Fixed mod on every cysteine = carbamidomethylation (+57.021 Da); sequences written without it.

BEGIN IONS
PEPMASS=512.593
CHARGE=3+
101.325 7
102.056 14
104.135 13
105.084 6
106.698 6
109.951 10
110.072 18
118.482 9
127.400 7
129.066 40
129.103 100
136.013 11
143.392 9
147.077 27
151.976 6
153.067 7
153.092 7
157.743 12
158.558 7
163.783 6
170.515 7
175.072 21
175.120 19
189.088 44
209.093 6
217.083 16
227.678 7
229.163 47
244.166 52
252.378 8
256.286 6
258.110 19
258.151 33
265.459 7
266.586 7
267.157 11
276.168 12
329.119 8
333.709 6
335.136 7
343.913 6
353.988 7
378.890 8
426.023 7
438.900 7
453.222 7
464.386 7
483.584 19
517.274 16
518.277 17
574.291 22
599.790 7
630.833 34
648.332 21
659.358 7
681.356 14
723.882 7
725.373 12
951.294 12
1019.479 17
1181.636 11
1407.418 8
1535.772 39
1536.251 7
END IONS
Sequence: SSTLKNQEDEKTR [99%]
Chemical formula: C61H106N20O26
Monoisotopic mass: 1534.7587 Da
Bond coverage: 10 of 12
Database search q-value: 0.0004
Protein match: Peptidyl-prolyl cis-trans isomerase G (Ppig, A2AR02)
Protein positions: 701-713
Taxon: Mus musculus
Order taken from the database: Q7-E8, E10-K11
Ions assigned:
- prec, 1535.772
- y10++, 630.833
- a2, 147.077
- y9++, 574.291
- b2, 175.072
- y5, 648.332
- y1, 175.120
- y12+++, 483.584
- b3-H2O, 258.110
- y8, 1019.479
- y11++, 681.356
- immonium E, 102.056
- y2, 276.168
- y4++, 267.157
- y7++, 453.222

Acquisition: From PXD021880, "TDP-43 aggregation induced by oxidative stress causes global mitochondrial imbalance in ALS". Taxonomy: Mus musculus. The digestion used trypsin. Instrument of acquisition: Q Exactive HF. Where isotope peaks gave a fragment's charge, it was converted to its singly charged m/z.